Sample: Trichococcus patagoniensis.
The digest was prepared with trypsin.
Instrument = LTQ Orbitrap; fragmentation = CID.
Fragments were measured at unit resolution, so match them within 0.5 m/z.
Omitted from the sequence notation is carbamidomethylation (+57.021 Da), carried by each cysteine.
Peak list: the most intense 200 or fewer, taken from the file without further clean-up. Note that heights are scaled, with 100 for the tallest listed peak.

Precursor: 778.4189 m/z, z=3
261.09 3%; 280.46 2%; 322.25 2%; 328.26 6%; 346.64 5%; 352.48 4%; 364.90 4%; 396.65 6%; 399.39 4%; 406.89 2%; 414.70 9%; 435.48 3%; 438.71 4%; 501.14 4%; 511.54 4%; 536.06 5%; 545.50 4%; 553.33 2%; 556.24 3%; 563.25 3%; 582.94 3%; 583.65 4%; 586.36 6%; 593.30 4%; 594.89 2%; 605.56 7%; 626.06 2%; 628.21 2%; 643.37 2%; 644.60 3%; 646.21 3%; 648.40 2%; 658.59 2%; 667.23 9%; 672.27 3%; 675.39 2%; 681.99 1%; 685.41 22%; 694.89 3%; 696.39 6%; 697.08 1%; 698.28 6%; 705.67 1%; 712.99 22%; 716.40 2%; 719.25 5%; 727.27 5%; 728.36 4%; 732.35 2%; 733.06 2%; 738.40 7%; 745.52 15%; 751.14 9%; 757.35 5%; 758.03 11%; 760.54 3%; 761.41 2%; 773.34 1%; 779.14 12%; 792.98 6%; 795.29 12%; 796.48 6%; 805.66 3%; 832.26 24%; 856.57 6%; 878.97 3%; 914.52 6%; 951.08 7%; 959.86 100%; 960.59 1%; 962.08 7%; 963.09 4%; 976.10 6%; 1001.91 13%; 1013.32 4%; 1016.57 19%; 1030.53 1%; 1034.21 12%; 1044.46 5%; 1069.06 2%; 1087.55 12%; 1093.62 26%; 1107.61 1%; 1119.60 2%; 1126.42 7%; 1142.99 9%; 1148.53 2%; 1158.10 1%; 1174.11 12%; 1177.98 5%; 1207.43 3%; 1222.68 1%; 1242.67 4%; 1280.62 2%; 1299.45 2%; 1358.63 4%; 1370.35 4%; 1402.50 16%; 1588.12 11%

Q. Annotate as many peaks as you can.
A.
- y7, 745.52
- y8, 832.26
- y10, 1126.42
- y13 2+, 712.99
- y18 2+, 959.86
- y19 2+, 1016.57
- b8, 795.29
- b12, 1207.43
- b14 2+, 751.14
- b19 2+, 1001.91
- y7-H2O, 727.27
- b8 iso1, 796.48

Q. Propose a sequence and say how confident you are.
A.
* ETAIPAVLLELGYMSSPTELAK - almost certain, 99%

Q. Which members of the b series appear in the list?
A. b8, b12, b14 and b19.

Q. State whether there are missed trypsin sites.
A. None were missed.

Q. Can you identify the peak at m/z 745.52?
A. That peak, m/z 745.52, is y7: the last 7 residues (SPTELAK), charge 1+.

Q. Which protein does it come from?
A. N-acetylmuramoyl-L-alanine amidase (C8U37_102149, A0A2T5IQF5), residues 777 to 798.